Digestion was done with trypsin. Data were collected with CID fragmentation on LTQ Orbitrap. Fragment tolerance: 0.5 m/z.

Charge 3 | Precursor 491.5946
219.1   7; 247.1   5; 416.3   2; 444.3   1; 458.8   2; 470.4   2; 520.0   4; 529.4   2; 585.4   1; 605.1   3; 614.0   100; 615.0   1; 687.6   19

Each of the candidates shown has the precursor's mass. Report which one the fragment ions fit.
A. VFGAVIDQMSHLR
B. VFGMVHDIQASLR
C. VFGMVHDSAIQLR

Choice C, VFGMVHDSAIQLR.

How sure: 99%
Ions assigned:
| m/z | ion |
|---|---|
| 520.0 | y9^2 |
| 614.0 | y11^2 |
| 247.1 | b2 |
| 605.1 | y11-H2O^2 |
| 219.1 | a2 |
| 687.6 | y12^2 or y6 |